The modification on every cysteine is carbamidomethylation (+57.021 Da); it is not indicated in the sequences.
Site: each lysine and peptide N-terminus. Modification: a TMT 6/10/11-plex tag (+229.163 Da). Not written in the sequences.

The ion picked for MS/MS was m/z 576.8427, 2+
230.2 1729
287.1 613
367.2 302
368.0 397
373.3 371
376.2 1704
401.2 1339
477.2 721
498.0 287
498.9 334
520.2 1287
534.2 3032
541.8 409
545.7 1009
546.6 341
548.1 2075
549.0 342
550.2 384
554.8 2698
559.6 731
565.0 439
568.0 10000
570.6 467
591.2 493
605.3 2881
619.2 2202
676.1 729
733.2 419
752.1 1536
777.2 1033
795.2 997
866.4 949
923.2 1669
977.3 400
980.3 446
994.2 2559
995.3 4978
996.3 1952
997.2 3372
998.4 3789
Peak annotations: 376.2 y(1); 477.2 y(2); 534.2 y(3); 605.3 y(4); 752.1 y(5); 866.4 y(6); 287.1 b(1); 401.2 b(2); 548.1 b(3); 619.2 b(4); 676.1 b(5); 777.2 b(6); 373.3 a(2); 520.2 a(3); 591.2 a(4); 568.0 precursor-H2O^2; 549.0 b(3) 13C
Call: GNFAGTK (very high, 99%)
Precursor mass error: +0.3 ppm
Share of listed intensity explained: 51%
Backbone bonds with an ion: 6 of 6
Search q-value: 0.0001
Protein: Cadherin EGF LAG seven-pass G-type receptor 2 (Celsr2, Q9R0M0)
Protein positions: 2177-2183
Organism: Mus musculus

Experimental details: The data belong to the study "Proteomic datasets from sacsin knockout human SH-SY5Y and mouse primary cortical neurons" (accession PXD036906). This one is from Mus musculus. The enzyme used for digestion was trypsin. Fragmentation technique: CID. The fragment scans are low resolution (about ±0.5 m/z).